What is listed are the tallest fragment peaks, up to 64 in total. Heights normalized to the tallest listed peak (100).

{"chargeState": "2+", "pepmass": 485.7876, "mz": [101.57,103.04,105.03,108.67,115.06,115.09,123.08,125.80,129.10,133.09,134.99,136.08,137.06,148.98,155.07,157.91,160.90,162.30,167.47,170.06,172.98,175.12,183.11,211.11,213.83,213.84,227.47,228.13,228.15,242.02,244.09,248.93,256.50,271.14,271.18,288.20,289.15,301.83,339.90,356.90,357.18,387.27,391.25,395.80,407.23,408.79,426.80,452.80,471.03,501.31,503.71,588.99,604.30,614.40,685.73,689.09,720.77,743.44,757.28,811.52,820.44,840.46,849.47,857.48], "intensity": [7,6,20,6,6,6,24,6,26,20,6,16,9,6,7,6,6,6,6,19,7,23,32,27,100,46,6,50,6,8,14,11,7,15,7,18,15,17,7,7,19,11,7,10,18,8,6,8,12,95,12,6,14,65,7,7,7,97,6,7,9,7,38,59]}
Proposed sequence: LNEINVLR 0.99
Mods: none | Elemental formula: C42H75N13O13 | Monoisotopic mass: 969.5607 Da | Bond coverage: 7 of 7 | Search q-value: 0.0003 | Species: Synechocystis sp.
Peak assignments: y1 175.12, y2 288.20, y3 387.27, y4 501.31, y5 614.40, y6 743.44, y7 857.48, b2 228.13, b3 357.18, y2-NH3 271.18, y7-NH3 840.46, b2-NH3 211.11, int. NE 244.09

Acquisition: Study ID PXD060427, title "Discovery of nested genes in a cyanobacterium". Sample source (organism): Synechocystis sp. PCC 6803. Experimental condition: strain: PCC 6803; material: cells; genotype: wild type with plasmid pVZ322S expressing Slr1079-3xFLAG; treatment: bait: Slr1079-3xFLAG; time: 24 h after rhamnose induction; medium: CD medium (high-density cultivation); extract: anti-FLAG co-immunoprecipitation eluate. The proteins had been digested by trypsin. Instrument used: Q Exactive HF. These are deconvoluted peaks, so an ion of higher charge, the precursor included, can appear at its 1+ m/z.